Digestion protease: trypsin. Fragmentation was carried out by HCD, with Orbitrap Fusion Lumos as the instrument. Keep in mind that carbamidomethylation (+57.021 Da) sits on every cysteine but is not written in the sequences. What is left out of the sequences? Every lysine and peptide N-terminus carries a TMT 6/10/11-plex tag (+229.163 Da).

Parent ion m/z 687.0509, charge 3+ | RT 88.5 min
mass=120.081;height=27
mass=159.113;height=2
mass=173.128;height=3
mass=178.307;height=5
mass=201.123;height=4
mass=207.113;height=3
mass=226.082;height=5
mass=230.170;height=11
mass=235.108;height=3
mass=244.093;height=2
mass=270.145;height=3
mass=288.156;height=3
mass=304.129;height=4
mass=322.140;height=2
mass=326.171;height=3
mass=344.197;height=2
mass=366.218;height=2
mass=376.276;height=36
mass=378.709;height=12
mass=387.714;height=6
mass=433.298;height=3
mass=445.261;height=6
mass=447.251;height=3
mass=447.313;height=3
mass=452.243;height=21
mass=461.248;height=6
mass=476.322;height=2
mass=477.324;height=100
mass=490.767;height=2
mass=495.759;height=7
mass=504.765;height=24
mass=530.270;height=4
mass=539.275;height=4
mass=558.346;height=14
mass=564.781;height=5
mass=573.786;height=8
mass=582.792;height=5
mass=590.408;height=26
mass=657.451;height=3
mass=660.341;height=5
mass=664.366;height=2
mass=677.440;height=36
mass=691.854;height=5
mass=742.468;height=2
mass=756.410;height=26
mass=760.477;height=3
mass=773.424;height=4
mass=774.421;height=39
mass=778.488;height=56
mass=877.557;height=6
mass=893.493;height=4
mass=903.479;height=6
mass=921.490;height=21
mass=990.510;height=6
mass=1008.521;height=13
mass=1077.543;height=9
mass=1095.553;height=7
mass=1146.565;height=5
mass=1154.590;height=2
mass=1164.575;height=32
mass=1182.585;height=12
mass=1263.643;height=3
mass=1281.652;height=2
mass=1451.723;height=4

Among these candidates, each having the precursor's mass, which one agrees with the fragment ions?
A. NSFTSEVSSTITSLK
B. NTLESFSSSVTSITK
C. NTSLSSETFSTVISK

B fits best. For the b and y ions, the match counts are 2 for A, 14 for B and 3 for C.

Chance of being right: 99%
Fragment matches: {"imm(F)": 120.081, "VT-CO internal": 173.128, "VT internal": 201.123, "SF-CO internal": 207.113, "intact tag": 230.170, "SF internal": 235.108, "SVT-H2O internal": 270.145, "SVT internal": 288.156, "SFS-H2O internal": 304.129, "SFS internal": 322.140, "y1": 376.276, "b2": 445.261, "y2": 477.324, "b3": 558.346, "y3": 590.408, "y4": 677.440, "b5-H2O": 756.410, "y5-H2O": 760.477, "b5": 774.421, "y5": 778.488, "y6": 877.557, "a6": 893.493, "b6-H2O": 903.479, "b6": 921.490, "b7-H2O": 990.510, "b7": 1008.521, "b8-H2O": 1077.543, "b8": 1095.553, "a9": 1154.590, "b9-H2O": 1164.575, "b9": 1182.585, "b10-H2O": 1263.643, "b10": 1281.652, "b12-H2O": 1451.723}